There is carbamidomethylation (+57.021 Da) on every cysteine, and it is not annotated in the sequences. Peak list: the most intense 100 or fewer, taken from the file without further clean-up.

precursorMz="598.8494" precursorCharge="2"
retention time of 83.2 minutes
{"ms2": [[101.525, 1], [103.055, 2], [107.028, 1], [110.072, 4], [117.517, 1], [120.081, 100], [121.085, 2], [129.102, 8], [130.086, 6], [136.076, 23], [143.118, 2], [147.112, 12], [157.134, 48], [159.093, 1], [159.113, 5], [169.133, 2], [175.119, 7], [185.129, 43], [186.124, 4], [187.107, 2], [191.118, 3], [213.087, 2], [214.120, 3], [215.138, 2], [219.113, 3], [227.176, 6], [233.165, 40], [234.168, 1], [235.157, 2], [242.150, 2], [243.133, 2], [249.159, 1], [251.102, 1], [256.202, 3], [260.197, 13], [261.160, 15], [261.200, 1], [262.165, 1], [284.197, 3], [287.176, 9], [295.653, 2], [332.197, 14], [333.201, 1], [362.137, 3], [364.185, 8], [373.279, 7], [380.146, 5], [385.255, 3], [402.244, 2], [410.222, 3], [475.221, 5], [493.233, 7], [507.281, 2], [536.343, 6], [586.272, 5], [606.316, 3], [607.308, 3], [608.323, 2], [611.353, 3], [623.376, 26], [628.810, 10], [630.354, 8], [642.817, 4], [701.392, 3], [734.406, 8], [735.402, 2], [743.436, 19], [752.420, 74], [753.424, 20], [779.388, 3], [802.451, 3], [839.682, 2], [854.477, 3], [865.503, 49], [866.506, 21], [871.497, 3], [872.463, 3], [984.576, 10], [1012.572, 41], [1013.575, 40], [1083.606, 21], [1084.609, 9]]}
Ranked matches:
* LAFLESYLLK [99%]
Mods: none; Elemental formula: C59H93N11O15; Theoretical neutral mass: 1195.6853 Da; Mass error: -0.8 ppm; Cleavages seen: 9 of 9; Species: Drosophila melanogaster; Precursor neutral mass: 1195.684 Da; Order taken from the database: none
Fragment matches: y1 (147.112), y2 (260.197), y3 (373.279), y4 (536.343), y5 (623.376), y6 (752.420), y7 (865.503), y8 (1012.572), y9 (1083.606), b2 (185.129), b3 (332.197), y1-H2O (129.102), y1-NH3 (130.086), y6-H2O (734.406), a2 (157.134), internal AF-CO (191.118), internal LE-CO (215.138), internal AF (219.113), internal LL (227.176), internal FL-CO (233.165), internal LE (243.133), internal SY (251.102), internal FL (261.160), internal ESY-H2O (362.137), internal SYL (364.185), internal ESY (380.146), internal LESY (493.233), Imm-F (120.081), Imm-Y (136.076), Imm-F iso1 (121.085), internal FL-CO iso1 (234.168), y2 iso1 (261.200), internal FL iso1 (262.165), b3 iso1 (333.201), y6 iso1 (753.424), y7 iso1 (866.506), y8 iso1 (1013.575), y9 iso1 (1084.609)
Another precursor seems to contribute: NVLQIIDNLR/2 at m/z 599.35, with y1 (175.119), b2 (214.120), y3 (402.244), y5 (630.354), y6 (743.436), y7 (871.497)

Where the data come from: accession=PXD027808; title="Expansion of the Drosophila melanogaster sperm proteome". Sample source (organism): Drosophila melanogaster. Sperm in LDS buffer with reducing agent, 1D SDS-PAGE, in-gel trypsin digestion; nano C18 EASY-spray column, 120 min acetonitrile gradient; Q Exactive, data-dependent Top 20 MS/MS. Proteins were subjected to digestion with trypsin. The instrument used was Q Exactive.